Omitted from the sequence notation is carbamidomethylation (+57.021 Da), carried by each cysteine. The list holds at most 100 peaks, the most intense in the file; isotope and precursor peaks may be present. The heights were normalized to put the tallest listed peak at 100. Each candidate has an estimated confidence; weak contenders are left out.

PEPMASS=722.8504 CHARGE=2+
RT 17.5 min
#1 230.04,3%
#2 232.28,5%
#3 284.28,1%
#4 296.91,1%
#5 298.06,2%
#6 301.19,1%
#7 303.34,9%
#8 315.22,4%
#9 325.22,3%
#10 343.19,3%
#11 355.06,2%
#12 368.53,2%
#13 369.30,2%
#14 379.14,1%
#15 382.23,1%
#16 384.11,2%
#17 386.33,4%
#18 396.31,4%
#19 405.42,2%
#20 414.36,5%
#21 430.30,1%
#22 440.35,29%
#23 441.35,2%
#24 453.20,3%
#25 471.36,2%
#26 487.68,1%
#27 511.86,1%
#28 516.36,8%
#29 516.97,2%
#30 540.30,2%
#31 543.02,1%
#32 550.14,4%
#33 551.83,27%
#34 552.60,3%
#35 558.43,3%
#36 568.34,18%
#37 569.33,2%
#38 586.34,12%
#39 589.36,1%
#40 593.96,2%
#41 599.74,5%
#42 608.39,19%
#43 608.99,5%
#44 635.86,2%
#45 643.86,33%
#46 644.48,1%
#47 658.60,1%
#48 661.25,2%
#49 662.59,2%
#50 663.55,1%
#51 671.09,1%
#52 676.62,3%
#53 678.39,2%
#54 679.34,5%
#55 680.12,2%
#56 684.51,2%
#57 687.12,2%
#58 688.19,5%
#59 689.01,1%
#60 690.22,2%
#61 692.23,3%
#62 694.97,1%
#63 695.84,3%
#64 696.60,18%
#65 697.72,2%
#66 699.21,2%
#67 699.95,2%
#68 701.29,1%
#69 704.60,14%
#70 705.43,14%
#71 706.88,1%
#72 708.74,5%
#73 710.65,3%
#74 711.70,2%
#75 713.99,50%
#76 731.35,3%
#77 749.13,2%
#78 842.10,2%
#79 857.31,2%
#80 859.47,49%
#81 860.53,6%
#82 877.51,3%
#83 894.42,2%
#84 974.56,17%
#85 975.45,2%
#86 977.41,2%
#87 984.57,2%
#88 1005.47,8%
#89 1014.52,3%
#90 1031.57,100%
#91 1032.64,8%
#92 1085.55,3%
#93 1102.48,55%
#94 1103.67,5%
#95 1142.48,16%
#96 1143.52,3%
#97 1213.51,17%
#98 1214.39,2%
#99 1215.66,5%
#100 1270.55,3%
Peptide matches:
  SAALAGDYQQHAGR (99%)
Modifications: none
Formula: C60H93N21O21
Theoretical neutral mass: 1443.6855 Da
Observed mass: 1443.686 Da
Order not shown by the fragments: S1-A2
Fragment ions: 1031.57 y9, 1102.48 y10, 713.99 parent-H2O 2+, 859.47 y7, 643.86 y12 2+, 440.35 y4, 551.83 y10 2+, 608.39 y11 2+, 696.60 y6, 568.34 y5, 974.56 y8, 1213.51 b12, 1142.48 b11, 586.34 b7, 303.34 y3, 1032.64 y9 13C, 516.36 y9 2+, 1005.47 b10, 232.28 y2, 414.36 b5, 1215.66 y11, 1103.67 y10 13C, 396.31 b5-H2O, 386.33 a5, 315.22 a4, 1270.55 b13, 1085.55 y10-NH3, 558.43 a7, 1014.52 y9-NH3, 230.04 b3, 731.35 b8-H2O, 343.19 b4, 877.51 b9, 453.20 b6-H2O, 325.22 b4-H2O, 1143.52 b11 13C, 1214.39 b12 13C, 569.33 y5 13C, 441.35 y4 13C, 697.72 y6 13C, 975.45 y8 13C

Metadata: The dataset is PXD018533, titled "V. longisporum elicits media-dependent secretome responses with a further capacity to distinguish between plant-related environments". The sample was sourced from Verticillium longisporum. Proteolytic enzyme: trypsin. Which instrument and fragmentation? LTQ Orbitrap Velos and CID. Fragments were measured at unit resolution, so match them within 0.5 m/z.